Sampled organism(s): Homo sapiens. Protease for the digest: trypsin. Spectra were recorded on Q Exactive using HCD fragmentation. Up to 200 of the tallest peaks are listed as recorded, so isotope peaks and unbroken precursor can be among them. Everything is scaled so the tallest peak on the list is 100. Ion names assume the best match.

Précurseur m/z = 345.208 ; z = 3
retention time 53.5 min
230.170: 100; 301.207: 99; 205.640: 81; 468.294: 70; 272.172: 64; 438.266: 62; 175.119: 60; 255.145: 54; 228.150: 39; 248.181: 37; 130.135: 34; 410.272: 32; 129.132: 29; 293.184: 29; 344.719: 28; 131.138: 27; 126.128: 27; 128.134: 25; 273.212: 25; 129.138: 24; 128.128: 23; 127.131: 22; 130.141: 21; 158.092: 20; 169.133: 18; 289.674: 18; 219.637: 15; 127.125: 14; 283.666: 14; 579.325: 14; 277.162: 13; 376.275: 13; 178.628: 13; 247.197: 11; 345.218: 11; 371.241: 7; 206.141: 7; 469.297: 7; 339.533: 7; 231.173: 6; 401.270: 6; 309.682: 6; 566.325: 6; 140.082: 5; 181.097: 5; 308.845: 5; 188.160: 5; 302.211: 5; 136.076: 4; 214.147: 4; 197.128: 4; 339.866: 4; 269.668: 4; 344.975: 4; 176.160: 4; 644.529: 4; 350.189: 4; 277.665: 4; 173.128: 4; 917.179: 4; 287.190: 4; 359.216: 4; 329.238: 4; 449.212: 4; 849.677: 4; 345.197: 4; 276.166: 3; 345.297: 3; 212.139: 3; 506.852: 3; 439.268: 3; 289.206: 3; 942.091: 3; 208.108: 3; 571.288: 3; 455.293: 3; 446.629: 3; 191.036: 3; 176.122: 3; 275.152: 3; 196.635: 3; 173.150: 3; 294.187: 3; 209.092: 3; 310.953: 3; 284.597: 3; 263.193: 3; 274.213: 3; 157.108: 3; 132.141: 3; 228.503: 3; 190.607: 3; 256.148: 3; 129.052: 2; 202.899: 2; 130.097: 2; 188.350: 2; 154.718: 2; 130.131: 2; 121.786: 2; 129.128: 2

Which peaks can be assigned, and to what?
126.128 -> reporter ion, 127.125 -> reporter ion, 127.131 -> reporter ion, 128.128 -> reporter ion, 128.134 -> reporter ion, 129.128 -> reporter ion, 129.132 -> reporter ion, 129.138 -> reporter ion, 130.131 -> reporter ion, 130.135 -> reporter ion, 130.141 -> reporter ion, 131.138 -> reporter ion, 132.141 -> reporter ion+i, 157.108 -> y1-18, 158.092 -> y1-17, 169.133 -> internal PV-28, 175.119 -> y1, 176.122 -> y1+i, 197.128 -> internal PV, 219.637 -> b2^2, 230.170 -> tag ion, 231.173 -> tag ion+i, 255.145 -> y2-17, 256.148 -> y2-17+i, 272.172 -> y2, 273.212 -> a1, 274.213 -> a1+i, 275.152 -> b3-17^2, 283.666 -> b3^2, 301.207 -> b1, 302.211 -> b1+i, 339.533 -> prec-17^3, 339.866 -> prec-17^3+i, 371.241 -> y3, 410.272 -> a2, 438.266 -> b2, 439.268 -> b2+i, 468.294 -> y4, 469.297 -> y4+i, 566.325 -> b3, 579.325 -> y5-17

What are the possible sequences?
[TMT6plex]-AHQPVPR
Confidence in the match: firm

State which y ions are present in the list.
y1, y2, y3 and y4.

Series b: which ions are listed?
b1, b2 and b3.

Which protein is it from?
Kinesin-like protein KIF13B (KIF13B, Q9NQT8), residues 1484 to 1490.

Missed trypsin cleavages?
There are none.